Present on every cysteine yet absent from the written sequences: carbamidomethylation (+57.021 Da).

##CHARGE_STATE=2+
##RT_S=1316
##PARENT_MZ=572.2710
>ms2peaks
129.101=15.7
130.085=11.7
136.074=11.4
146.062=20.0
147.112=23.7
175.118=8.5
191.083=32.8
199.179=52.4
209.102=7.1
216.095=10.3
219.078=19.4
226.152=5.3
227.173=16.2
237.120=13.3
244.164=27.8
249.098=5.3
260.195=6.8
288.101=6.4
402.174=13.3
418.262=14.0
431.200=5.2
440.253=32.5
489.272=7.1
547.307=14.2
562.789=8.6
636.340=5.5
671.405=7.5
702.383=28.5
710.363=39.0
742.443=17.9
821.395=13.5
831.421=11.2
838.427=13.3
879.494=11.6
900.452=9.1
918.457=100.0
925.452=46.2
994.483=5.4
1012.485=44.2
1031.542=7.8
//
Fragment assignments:
y1 +K	147.112
y2 +L	260.195
y4 +SA	418.262
y5 +E	547.307
y6 +Y	710.363
y7 +Q	838.427
y8 +S	925.452
y9 +S	1012.485
b2 +MS	219.078
y1-H2O	129.101
y1-NH3	130.085
y7-NH3	821.395
y9-H2O	994.483
b3-H2O	288.101
a2	191.083
internal SQ	216.095
imm(Y)	136.074
Shortlist: {"MSSQYESALK": "near certain"}
Modifications: none | Molecular formula: C48H78N12O18S | Monoisotopic mass: 1142.5278 Da | Mass error: -0.3 ppm | Intensity explained: 44% | Cleavages seen: 8 of 9 | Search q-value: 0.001 | Precursor neutral mass: 1142.527 Da | Termini: one end was not made by the enzyme

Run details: The proteins had been digested by trypsin. MS2 spectra: HCD, acquired on Orbitrap Exploris 480.